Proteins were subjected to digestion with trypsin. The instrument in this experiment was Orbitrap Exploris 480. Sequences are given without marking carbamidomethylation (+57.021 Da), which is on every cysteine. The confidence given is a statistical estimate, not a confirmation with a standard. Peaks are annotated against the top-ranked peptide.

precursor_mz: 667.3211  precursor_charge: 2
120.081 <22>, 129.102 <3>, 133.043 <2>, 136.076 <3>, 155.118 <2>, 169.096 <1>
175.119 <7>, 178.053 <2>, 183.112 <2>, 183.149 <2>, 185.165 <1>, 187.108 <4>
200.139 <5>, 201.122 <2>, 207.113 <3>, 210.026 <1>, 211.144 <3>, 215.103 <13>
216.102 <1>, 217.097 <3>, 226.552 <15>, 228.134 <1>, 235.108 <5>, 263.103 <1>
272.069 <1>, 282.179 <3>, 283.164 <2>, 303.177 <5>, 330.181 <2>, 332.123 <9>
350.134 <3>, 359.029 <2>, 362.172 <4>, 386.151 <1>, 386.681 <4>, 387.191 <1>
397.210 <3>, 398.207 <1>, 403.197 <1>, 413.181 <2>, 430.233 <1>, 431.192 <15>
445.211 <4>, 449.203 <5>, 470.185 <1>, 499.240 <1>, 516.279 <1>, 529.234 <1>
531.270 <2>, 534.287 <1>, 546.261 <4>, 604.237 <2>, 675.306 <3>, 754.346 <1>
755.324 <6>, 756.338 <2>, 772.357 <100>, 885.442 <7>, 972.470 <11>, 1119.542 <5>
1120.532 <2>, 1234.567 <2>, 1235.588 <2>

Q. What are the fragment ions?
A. 175.119 y1, 303.177 y2, 546.261 y4, 675.306 y5, 772.357 y6, 386.681 y6++, 885.442 y7, 972.470 y8, 1119.542 y9, 1234.567 y10, 215.103 b2, 362.172 b3, 449.203 b4, 529.234 y4-NH3, 754.346 y6-H2O, 755.324 y6-NH3, 431.192 b4-H2O, 187.108 a2, 183.112 internal SI-H2O, 183.149 internal IP-CO, 201.122 internal SI, 207.113 internal FS-CO, 211.144 internal IP, 217.097 internal FS-H2O, 235.108 internal FS, 263.103 internal DF, 332.123 internal DFS-H2O, 350.134 internal DFS, 470.185 internal PENE, 120.081 F immonium

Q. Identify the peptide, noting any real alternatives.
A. VDFSIPENEQR
Certainty: confident

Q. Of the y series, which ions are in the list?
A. y1, y2, y4, y5, y6, y7, y8, y9 and y10.